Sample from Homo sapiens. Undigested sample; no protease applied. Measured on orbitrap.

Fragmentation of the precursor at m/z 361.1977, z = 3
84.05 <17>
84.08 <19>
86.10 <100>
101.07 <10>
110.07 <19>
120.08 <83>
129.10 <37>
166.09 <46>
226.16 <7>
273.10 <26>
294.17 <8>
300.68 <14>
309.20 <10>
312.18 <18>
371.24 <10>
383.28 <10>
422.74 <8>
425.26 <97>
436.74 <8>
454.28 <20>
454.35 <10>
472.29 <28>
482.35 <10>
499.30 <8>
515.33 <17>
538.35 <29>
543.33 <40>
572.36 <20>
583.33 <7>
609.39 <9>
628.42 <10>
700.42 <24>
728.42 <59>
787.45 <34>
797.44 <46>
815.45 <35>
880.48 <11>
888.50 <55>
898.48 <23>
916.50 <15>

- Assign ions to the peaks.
  166.09 [y1], 300.68 [b5^2+], 728.42 [b6], 815.45 [b7], 916.50 [b8], 583.33 [b5-17], 797.44 [b7-18], 898.48 [b8-18], 700.42 [a6], 787.45 [a7], 888.50 [a8], 84.05 [immonium Q-17], 86.10 [immonium L/I], 101.07 [immonium Q], 120.08 [immonium F]

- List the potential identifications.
  1) RRSSIQSTF	0.99

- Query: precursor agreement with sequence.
  The error is +3.4 ppm, given a calculated m/z of 361.1965.